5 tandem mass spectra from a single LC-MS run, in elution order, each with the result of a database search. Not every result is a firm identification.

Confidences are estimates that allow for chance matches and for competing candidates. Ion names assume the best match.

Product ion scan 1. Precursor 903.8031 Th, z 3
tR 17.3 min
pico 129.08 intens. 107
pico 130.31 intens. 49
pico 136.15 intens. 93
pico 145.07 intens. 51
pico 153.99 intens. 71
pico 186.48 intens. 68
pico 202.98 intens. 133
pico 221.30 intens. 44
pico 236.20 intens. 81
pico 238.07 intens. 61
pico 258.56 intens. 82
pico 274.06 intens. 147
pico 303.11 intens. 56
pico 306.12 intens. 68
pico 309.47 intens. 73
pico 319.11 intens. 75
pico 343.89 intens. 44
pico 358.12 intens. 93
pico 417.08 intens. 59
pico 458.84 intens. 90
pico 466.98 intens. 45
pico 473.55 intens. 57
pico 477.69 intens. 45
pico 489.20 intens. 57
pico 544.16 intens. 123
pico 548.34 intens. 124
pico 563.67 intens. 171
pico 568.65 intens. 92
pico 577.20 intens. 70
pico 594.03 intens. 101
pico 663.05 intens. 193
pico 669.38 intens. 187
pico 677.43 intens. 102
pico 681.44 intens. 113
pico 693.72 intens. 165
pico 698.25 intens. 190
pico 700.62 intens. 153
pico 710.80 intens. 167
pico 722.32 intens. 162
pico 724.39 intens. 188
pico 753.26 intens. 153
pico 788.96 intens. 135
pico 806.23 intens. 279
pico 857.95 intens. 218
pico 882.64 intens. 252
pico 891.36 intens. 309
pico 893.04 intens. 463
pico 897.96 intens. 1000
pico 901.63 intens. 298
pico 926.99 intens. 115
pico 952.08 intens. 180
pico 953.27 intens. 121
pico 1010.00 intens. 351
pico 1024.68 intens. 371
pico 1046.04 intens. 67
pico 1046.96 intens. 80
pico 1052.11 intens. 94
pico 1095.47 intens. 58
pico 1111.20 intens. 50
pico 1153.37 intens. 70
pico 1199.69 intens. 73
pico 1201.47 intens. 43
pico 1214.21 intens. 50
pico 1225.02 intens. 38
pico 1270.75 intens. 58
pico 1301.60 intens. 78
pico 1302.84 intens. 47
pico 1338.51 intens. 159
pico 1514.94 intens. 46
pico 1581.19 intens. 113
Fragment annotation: nothing assigned
Putative peptide: no confident match

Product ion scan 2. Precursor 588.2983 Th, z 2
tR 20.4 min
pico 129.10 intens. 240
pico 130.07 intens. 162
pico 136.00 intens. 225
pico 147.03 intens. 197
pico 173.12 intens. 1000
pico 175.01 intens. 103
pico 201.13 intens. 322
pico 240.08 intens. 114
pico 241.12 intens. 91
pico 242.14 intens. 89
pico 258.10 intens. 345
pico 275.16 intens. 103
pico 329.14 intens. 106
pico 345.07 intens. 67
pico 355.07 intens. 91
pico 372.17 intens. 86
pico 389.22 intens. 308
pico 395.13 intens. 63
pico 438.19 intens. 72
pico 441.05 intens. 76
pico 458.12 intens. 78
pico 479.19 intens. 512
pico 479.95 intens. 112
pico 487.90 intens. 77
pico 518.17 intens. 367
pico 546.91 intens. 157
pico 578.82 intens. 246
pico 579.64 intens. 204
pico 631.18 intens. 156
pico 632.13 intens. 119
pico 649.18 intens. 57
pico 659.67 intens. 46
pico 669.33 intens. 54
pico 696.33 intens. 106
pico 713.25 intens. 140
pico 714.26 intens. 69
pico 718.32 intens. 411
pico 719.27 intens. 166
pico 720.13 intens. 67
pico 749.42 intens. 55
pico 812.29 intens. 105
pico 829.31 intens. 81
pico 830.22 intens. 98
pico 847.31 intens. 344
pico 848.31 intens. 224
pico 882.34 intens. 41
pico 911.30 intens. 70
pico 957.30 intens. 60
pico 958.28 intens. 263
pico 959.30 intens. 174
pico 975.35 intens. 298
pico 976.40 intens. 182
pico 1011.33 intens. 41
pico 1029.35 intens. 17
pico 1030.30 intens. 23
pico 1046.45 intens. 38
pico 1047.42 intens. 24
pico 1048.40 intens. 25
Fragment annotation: 173.12 = a(2)+, 479.19 = y(8)-H2O++, 718.32 = y(6)+, 518.17 = y(4)+, 258.10 = y(2)-NH3+, 847.31 = y(7)+, 201.13 = b(2)+, 389.22 = y(3)+, 975.35 = y(8)+, 958.28 = y(8)-NH3+, 129.10 = y(1)-H2O+, 848.31 = y(7)+ isotope, 147.03 = y(1)+, 976.40 = y(8)+ isotope, 959.30 = y(8)-NH3+ isotope, 719.27 = y(6)+ isotope, 631.18 = y(5)+, 329.14 = b(3)+, 275.16 = y(2)+, 830.22 = y(7)-NH3+, 372.17 = y(3)-NH3+, 829.31 = y(7)-H2O+, 458.12 = b(4)+, 441.05 = b(4)-NH3+, 957.30 = y(8)-H2O+, 1011.33 = b(9)-H2O+, 1029.35 = b(9)+
Putative peptide: SLQESLENQK
Chance of being right: 99%

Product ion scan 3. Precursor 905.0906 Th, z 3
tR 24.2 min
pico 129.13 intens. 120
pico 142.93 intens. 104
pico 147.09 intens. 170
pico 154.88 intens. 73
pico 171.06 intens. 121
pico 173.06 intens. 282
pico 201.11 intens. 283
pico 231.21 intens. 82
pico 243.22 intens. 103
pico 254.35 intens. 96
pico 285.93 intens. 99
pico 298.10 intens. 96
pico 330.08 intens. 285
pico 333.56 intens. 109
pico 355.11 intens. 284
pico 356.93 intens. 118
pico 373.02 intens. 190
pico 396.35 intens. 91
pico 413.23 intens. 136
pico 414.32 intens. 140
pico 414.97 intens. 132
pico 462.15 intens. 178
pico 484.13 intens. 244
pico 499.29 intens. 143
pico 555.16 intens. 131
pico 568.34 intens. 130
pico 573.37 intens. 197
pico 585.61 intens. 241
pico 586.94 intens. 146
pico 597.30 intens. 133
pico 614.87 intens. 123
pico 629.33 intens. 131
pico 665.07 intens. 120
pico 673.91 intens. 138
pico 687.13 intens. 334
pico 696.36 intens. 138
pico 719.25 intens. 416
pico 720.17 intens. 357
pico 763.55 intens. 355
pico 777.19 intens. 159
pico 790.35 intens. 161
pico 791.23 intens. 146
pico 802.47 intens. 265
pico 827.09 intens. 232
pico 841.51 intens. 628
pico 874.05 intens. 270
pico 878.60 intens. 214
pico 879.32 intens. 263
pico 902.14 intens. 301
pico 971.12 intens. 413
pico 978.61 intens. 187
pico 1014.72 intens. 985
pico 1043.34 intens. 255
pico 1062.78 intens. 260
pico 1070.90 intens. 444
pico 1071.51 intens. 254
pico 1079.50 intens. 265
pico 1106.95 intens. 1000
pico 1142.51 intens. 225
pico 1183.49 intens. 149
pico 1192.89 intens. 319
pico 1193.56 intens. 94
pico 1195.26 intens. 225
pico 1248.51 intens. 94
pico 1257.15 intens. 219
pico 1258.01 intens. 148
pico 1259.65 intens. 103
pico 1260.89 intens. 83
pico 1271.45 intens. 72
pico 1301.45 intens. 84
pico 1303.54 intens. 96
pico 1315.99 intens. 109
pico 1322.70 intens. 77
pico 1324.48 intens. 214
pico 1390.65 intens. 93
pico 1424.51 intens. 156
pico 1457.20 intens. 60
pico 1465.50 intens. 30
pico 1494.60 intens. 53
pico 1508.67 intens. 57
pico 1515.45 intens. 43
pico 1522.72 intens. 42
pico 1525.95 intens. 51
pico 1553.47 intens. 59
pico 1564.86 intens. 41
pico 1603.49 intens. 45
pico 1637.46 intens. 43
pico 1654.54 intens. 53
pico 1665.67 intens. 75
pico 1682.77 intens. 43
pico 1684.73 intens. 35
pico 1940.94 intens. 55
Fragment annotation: nothing assigned
Putative peptide: no confident match

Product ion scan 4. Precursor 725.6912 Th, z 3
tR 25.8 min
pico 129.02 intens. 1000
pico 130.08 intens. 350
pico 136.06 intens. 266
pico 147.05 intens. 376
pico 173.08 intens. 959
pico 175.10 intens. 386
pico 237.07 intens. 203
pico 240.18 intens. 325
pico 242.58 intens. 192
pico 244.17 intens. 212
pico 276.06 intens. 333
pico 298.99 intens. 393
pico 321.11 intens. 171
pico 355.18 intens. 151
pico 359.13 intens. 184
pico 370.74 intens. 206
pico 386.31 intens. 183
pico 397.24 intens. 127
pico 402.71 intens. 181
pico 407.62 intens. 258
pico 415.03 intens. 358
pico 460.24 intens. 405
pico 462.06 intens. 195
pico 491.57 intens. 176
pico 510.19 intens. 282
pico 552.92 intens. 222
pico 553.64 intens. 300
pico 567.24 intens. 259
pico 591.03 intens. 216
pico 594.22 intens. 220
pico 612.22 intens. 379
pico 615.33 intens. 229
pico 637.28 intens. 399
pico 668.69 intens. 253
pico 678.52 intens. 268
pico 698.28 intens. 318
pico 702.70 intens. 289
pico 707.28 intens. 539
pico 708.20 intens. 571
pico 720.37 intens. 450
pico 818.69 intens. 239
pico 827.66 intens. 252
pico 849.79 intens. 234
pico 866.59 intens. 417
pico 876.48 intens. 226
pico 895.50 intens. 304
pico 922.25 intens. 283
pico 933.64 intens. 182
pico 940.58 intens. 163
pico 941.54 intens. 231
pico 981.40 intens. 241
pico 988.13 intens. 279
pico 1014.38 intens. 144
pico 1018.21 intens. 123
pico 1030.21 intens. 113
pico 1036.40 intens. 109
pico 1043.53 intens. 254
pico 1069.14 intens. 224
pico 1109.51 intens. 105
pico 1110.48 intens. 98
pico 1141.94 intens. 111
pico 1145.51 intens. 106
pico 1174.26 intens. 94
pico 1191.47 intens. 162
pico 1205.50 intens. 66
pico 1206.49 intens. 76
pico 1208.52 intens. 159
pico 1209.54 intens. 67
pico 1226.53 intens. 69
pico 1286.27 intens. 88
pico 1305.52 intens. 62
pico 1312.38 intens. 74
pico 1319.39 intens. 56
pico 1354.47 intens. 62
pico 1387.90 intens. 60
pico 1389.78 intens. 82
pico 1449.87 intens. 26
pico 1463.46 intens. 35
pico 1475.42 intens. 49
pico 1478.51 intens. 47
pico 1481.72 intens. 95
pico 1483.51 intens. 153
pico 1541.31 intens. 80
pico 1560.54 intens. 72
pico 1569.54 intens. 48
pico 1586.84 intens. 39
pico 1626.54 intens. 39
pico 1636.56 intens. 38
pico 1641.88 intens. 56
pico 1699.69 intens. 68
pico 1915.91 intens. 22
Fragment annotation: nothing assigned
Putative peptide: no peptide assigned

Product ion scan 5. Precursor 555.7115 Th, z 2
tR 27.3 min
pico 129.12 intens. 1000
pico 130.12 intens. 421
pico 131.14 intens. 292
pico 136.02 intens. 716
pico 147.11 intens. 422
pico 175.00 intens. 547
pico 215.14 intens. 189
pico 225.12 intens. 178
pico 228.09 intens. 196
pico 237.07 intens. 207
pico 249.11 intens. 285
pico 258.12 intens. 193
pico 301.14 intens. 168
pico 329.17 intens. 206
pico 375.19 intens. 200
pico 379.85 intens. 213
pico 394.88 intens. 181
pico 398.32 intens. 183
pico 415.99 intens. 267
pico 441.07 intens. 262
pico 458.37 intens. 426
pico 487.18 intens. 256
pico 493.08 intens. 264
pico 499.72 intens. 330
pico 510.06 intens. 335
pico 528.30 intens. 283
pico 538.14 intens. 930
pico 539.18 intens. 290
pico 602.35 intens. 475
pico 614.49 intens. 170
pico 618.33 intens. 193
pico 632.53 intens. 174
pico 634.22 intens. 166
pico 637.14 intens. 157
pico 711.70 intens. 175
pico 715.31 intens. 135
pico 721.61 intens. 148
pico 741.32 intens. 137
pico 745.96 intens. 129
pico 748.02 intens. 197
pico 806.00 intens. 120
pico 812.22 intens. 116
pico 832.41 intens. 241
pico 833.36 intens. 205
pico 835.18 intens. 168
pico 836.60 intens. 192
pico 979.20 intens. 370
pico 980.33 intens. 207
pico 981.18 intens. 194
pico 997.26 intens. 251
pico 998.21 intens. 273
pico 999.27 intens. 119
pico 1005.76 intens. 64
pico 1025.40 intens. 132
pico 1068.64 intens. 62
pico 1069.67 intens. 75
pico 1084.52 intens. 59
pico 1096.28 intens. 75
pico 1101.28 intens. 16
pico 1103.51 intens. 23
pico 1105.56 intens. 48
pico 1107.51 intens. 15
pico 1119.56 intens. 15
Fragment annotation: nothing assigned
Putative peptide: no peptide assigned

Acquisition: Material from Xenopus laevis was analysed. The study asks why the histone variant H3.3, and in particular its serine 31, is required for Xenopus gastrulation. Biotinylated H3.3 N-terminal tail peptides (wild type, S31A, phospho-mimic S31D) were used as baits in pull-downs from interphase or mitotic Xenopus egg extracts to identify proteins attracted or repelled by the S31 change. Experimental condition: material: egg extract; extract: biotinylated H3.3 N-terminal tail peptide pull-down, streptavidin beads. Protease used: trypsin. The spectra come from Orbitrap Fusion, and fragmentation was by HCD. Fragment tolerance: 0.5 m/z.